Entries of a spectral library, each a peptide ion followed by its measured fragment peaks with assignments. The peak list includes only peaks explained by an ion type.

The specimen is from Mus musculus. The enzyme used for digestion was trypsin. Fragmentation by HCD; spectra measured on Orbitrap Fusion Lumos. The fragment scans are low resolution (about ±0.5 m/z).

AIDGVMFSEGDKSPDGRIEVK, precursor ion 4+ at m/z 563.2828
* [129.24, 12] "y1-H2O"
* [157.20, 100] "a2"
* [185.17, 36] "b2"
* [246.26, 15] "y2"
* [272.22, 28] "a3"
* [300.20, 7] "b3"
* [351.42, 23] "y6^2+"
* [506.47, 12] "y14^3+"
* [555.42, 15] "y15^3+"
* [651.12, 29] "y12^2+"
* [689.48, 62] "y19^3+"
* [727.52, 17] "y20^3+"
* [759.06, 51] "y14^2+"
* [823.55, 6] "y15-H2O^2+"
* [832.60, 65] "y15^2+"
* [898.14, 73] "y16^2+"
* [913.40, 7] "y8"
* [914.50, 4] "y8 M+1"
* [947.64, 3] "y17^2+"
* [1000.50, 4] "y9"
* [1001.54, 1] "y9 M+1"
* [1128.56, 2] "y10"
* [1129.63, 2] "y10 M+1"
Certainty: secure, 99%